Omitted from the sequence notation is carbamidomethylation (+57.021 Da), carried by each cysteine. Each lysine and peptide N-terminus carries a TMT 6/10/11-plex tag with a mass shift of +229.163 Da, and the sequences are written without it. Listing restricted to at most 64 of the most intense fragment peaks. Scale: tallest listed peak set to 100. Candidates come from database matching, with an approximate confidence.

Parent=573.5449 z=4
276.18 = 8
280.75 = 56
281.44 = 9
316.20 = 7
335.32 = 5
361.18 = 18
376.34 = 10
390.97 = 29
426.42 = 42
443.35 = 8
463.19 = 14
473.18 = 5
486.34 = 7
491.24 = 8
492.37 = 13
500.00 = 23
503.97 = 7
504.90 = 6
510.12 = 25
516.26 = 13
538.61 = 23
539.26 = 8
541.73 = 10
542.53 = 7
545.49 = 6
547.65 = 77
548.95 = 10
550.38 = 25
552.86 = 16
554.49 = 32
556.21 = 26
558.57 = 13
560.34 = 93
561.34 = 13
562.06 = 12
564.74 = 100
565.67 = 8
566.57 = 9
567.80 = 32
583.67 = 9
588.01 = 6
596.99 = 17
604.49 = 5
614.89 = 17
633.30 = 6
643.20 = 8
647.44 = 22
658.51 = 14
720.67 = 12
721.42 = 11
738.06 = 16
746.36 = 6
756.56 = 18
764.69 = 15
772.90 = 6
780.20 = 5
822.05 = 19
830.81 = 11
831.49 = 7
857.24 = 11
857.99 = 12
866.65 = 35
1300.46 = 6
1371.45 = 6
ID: MPPPQAFTCNTADAPSK (confidence 99%)
Modified residues: only the fixed ones | Chemical formula: C94[13C]8H161N23[15N]2O30S2 | Intensity explained: 39% | Bond coverage: 11 of 16 | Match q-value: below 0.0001 | From protein: Mitochondrial Rho GTPase 1 (Rhot1, Q8BG51) | Residues: 564-580 | Organism: Mus musculus | Measured neutral mass: 2290.150 Da
Peak labels: y1 376.34 | y2 463.19 | y3 560.34 | y3^2+ 280.75 | y4^2+ 316.20 | y5 746.36 | y9^2+ 596.99 | y10^2+ 647.44 | y11^2+ 720.67 | y12^2+ 756.56 | b1 361.18 | b5 780.20 | b6^2+ 426.42 | b8^2+ 550.38 | b11^2+ 738.06 | b13^2+ 830.81 | b14^2+ 866.65 | y9-H2O^2+ 588.01 | b13-H2O^2+ 822.05 | y3 13C 561.34

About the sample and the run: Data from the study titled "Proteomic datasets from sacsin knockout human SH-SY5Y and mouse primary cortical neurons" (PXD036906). The material is from Mus musculus. Digestion: trypsin. The data were collected using CID fragmentation. The fragment scans are low resolution (about ±0.5 m/z).